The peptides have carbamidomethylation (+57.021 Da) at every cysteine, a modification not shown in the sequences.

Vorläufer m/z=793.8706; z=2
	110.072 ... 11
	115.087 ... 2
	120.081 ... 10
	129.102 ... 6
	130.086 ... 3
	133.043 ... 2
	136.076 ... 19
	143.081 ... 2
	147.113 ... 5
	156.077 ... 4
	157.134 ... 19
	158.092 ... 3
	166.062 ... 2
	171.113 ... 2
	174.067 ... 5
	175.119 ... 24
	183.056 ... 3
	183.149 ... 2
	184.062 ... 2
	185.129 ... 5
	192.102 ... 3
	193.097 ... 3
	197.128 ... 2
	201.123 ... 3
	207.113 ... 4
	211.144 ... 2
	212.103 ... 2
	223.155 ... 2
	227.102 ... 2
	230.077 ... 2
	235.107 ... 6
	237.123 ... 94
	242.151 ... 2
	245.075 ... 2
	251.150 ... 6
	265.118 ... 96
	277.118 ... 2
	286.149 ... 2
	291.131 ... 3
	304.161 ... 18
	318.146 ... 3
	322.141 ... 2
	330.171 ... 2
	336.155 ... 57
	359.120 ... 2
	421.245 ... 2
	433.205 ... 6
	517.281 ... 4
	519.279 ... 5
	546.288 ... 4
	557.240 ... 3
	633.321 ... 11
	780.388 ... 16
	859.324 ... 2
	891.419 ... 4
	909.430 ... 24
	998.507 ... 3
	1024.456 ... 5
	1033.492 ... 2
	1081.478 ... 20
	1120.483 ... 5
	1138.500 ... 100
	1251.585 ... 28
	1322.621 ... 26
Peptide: TYAIGGDEFSIEER
Reliability: very strong, 99%
Modified residues: none | Formula: C69H103N17O26 | Matched intensity: 87% | Backbone bonds with an ion: 12 of 13 | Precursor neutral mass: 1585.727 Da | Cleavage: one end was not made by the enzyme | Order not shown by the fragments: T1-Y2
Annotated peaks:
y1	175.119
y2	304.161
y3	433.205
y4	546.288
y5	633.321
y6	780.388
y7	909.430
y8	1024.456
y9	1081.478
y10	1138.500
y11	1251.585
y12	1322.621
b2	265.118
b3	336.155
y1-NH3	158.092
y2-H2O	286.149
y7-H2O	891.419
y10-H2O	1120.483
b3-H2O	318.146
a2	237.123
int. AI-CO	157.134
int. IG	171.113
int. AI	185.129
int. SI	201.123
int. YA-CO	207.113
int. GGD	230.077
int. YA	235.107
int. AIG	242.151
int. DE	245.075
int. EF	277.118
int. GGDE	359.120
imm F	120.081
imm Y	136.076

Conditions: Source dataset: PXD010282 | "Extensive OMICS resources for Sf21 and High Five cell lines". Species in the dataset: Spodoptera frugiperda and Trichoplusia ni. Experimental condition: strain: Sf21; material: cells; extract: tryptic peptides, high pH reversed-phase prefractionated; method: MaxQuant Andromeda peak list, HCD FTMS. Protease used: trypsin. Note that fragments of known charge are reported as if singly charged.